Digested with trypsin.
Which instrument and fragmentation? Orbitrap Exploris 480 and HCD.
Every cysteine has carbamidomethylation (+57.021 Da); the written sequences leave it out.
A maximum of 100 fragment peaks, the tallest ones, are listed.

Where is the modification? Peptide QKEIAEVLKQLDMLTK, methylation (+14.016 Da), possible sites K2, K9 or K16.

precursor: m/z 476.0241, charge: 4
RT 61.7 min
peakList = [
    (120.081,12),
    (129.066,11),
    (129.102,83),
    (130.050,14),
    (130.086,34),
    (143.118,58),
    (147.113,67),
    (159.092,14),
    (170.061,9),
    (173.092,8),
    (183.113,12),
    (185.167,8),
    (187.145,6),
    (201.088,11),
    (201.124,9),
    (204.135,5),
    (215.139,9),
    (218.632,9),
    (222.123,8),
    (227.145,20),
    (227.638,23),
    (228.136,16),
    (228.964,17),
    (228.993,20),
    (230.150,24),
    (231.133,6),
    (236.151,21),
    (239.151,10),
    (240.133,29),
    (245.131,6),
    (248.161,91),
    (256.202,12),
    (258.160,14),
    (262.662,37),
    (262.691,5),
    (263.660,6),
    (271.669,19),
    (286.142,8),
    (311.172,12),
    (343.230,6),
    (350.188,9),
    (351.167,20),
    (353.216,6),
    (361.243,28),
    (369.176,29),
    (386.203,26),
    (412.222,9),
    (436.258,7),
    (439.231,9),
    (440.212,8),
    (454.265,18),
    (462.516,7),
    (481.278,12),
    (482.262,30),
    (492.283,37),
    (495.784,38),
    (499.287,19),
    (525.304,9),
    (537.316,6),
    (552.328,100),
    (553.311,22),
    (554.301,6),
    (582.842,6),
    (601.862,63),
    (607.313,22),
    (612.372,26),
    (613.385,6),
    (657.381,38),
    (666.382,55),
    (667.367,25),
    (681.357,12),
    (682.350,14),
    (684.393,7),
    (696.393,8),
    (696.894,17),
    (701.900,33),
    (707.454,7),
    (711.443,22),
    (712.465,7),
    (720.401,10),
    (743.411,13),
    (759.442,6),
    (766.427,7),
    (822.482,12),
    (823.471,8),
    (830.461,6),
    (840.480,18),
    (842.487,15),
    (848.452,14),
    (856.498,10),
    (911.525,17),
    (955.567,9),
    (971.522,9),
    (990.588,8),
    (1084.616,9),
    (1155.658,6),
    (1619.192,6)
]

Compatible with y9^2 at 552.328, y10^2 at 601.862 and y11^2 at 666.382: K9. Not compatible: K2. A fit to y1 at 147.113, y2 at 248.161 and y4 at 492.283 is obtained with K9 and not with K16. The peptide is QKEIAEVLK[+14.0157]QLDMLTK; the site is K9.

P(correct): 90%
Fragment ions:
  120.081 b2-H2O^2
  129.102 y1-H2O
  130.086 y1-NH3
  147.113 y1
  173.092 internal-AE-CO
  187.145 internal-LT-CO
  201.088 internal-AE
  215.139 internal-LT
  230.150 y2-H2O
  231.133 y2-NH3
  239.151 b2-H2O
  240.133 b2-NH3
  245.131 internal-ML
  248.161 y2
  256.202 internal-LK[+14.0157]
  343.230 y3-H2O
  350.188 b6^2
  361.243 y3
  369.176 b3-NH3
  386.203 b3
  481.278 b4-H2O
  482.262 b4-NH3
  492.283 y4
  495.784 y8^2
  499.287 b4
  552.328 y9^2
  582.842 b10-NH3^2
  601.862 y10^2
  607.313 y5
  657.381 y11-H2O^2
  666.382 y11^2
  681.357 b6-H2O
  682.350 b6-NH3
  696.393 b12-H2O^2
  696.894 b12-NH3^2
  701.900 y12^2
  720.401 y6
  848.452 y7
  911.525 b8